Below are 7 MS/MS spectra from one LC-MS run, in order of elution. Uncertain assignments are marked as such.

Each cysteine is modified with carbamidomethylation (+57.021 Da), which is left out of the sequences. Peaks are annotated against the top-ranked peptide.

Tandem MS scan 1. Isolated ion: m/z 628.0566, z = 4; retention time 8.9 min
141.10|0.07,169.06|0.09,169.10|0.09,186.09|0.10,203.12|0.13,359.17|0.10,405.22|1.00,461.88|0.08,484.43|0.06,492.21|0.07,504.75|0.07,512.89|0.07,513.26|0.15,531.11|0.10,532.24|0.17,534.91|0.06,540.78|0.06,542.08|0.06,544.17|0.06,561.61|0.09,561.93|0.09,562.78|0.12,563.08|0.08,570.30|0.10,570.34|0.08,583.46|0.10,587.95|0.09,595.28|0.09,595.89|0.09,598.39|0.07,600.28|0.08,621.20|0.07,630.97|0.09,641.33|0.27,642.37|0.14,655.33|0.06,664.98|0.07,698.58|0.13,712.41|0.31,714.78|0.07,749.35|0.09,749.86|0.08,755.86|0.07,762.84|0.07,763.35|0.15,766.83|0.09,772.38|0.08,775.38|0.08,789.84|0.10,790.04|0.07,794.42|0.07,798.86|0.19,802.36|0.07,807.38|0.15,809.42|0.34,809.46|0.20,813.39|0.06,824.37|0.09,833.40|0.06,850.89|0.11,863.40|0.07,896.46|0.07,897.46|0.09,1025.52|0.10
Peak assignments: none
Ranking: not identified

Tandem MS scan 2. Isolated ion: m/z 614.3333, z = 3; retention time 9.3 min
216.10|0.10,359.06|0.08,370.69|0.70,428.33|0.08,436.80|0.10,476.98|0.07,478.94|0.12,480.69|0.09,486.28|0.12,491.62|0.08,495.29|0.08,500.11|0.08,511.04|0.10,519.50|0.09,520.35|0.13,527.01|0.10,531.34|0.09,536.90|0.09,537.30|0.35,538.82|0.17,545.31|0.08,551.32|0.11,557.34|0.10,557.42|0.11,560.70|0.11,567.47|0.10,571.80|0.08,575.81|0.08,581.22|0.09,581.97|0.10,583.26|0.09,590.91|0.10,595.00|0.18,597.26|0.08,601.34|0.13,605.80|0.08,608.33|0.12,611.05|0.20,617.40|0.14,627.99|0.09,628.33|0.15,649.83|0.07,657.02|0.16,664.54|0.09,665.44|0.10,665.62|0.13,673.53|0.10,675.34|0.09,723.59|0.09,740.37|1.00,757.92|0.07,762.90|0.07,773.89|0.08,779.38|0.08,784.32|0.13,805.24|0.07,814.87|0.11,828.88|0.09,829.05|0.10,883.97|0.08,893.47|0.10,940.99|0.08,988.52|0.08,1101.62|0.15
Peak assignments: none
Ranking: no peptide assigned

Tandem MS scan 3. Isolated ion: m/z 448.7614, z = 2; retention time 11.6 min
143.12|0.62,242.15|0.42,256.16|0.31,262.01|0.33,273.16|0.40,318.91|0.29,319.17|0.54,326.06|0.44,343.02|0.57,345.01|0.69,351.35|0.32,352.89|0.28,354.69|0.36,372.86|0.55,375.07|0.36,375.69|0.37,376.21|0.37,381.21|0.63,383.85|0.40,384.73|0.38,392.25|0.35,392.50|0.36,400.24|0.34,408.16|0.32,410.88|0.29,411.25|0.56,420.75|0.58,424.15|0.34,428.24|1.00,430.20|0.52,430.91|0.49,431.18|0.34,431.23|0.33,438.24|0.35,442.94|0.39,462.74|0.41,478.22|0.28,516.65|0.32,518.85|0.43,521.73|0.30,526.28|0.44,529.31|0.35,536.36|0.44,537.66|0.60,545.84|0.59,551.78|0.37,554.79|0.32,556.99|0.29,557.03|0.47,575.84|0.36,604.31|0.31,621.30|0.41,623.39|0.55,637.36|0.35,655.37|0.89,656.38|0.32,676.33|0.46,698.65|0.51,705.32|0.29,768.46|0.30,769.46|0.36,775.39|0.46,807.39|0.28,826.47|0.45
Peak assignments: none
Ranking: unknown

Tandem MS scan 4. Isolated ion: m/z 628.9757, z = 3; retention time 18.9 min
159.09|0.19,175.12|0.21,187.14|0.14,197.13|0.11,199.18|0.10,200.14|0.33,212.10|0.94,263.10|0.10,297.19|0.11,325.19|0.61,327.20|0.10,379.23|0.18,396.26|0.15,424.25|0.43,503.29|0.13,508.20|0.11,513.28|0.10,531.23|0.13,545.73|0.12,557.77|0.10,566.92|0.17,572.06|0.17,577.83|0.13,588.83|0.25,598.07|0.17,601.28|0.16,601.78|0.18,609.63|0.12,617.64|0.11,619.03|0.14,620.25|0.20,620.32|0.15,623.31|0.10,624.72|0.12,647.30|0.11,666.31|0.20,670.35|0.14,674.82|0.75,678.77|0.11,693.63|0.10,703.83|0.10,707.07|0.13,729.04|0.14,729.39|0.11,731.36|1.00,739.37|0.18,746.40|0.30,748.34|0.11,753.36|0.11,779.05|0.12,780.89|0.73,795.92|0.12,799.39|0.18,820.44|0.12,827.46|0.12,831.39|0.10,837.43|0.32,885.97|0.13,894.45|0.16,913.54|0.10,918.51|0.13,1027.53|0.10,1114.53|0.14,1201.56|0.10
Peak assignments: none
Ranking: no reliable match

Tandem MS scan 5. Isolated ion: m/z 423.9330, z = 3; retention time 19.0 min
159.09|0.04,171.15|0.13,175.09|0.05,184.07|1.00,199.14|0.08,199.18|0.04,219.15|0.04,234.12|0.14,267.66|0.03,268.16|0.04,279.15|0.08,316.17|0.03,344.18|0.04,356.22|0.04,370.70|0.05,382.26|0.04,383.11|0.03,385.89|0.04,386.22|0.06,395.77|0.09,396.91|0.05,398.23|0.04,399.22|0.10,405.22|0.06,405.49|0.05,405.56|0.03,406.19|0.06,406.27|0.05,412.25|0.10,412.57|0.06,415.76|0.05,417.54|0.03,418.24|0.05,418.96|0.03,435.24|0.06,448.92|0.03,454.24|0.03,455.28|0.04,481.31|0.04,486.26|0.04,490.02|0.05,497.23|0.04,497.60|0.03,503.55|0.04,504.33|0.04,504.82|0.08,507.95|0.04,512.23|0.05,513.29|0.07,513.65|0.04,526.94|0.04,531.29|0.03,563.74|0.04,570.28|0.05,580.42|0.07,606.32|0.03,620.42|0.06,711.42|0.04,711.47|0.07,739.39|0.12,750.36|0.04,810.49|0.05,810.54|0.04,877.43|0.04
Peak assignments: none
Ranking: none found

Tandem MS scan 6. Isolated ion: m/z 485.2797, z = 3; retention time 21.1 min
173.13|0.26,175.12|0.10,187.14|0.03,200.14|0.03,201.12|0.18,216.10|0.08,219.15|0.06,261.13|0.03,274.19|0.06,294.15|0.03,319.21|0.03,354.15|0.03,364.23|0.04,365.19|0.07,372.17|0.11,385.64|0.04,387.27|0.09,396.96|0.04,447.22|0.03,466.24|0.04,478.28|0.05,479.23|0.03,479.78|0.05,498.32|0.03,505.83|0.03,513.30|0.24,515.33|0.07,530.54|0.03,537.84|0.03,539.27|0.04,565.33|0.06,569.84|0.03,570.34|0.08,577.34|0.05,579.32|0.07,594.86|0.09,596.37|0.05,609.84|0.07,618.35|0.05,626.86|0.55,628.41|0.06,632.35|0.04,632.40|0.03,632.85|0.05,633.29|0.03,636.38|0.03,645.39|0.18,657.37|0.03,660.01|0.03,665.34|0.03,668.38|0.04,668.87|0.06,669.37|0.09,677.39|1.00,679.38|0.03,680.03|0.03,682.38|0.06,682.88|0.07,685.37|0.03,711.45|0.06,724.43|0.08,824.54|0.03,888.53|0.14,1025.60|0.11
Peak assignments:
175.12	y(1) +R
274.19	y(2) +V
387.27	y(3) +L
515.33	y(4) +Q
628.41	y(5) +L
888.53	y(7) +LM[+15.9949]
1025.60	y(8) +H
513.30	y(8)(2+)
569.84	y(9)(2+) +L
626.86	y(10)(2+) +N
677.39	y(11)(2+) +T
201.12	b(2) +VT
711.45	y(6)-CH4SO
824.54	y(7)-CH4SO
537.84	y(9)-CH4SO(2+)
594.86	y(10)-CH4SO(2+)
618.35	y(10)-NH3(2+)
645.39	y(11)-CH4SO(2+)
668.38	y(11)-H2O(2+)
668.87	y(11)-NH3(2+)
173.13	a(2)
216.10	int. TN
261.13	int. LM[+15.9949]
364.23	int. LHL
365.19	int. NLH
466.24	int. TNLH
478.28	int. NLHL
570.34	y(9)(2+) 13C
669.37	y(11)-NH3(2+) 13C
Ranking:
1. VTNLHLM[+15.9949]LQLVR as its M+1 isotope | 0.50
2. VTN[+0.9840]LHLM[+15.9949]LQLVR | 0.10
The 1 Da shift has two readings: isotope or deamidation.

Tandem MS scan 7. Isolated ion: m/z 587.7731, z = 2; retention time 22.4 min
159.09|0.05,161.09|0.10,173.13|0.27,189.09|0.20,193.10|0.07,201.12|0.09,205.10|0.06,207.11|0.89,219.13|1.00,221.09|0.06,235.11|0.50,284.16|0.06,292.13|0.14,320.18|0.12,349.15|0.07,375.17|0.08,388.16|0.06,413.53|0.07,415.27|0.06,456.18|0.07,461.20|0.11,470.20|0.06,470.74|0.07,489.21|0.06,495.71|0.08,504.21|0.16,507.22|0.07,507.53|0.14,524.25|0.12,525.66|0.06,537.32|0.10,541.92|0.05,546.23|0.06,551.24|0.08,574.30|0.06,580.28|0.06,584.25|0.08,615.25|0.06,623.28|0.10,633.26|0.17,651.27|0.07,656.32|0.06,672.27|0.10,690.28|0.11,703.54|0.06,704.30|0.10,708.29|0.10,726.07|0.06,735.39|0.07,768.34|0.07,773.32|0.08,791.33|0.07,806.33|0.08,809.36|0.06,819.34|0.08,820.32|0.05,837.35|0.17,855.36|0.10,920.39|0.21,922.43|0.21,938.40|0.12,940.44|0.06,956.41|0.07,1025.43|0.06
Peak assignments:
219.13	y(2) +SL
320.18	y(3) +T
940.44	y(11)
235.11	b(2) +SF
292.13	b(3) +G
349.15	b(4) +G
507.22	b(6) +GT
651.27	b(8) +GS
708.29	b(9) +G
855.36	b(10) +F
956.41	b(11) +T
201.12	y(2)-H2O
922.43	y(11)-H2O
388.16	b(5)-H2O
489.21	b(6)-H2O
546.23	b(7)-H2O
633.26	b(8)-H2O
690.28	b(9)-H2O
837.35	b(10)-H2O
938.40	b(11)-H2O
1025.43	b(12)-H2O
207.11	a(2)
161.09	int. TS-CO
189.09	int. TS
205.10	int. FG
Ranking:
1. SFGGGTGSGFTSL | 0.99
Cleavages seen: 8 of 12
Peptide ends: one end was not made by the enzyme

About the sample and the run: Sample organism: Homo sapiens. The study develops proteome birthdating, which barcodes proteins by their time of synthesis with NeuCode isotopic lysine labels, to measure turnover and the age distribution of ubiquitinated proteins in human cells. These two runs are vehicle (DMSO) treated replicates. Cell lysis in urea, trypsin or Lys-C digestion (S-Trap), optional Ke-GG antibody enrichment of ubiquitin remnant peptides or high-pH StageTip fractionation; nanoLC C18 120 min gradient on Orbitrap Fusion Lumos, DDA with 500K MS1 for NeuCode quantification. Conditions of this sample: treatment: vehicle (DMSO). Enzyme: trypsin. The instrument was Orbitrap Fusion Lumos, and the fragmentation method was HCD.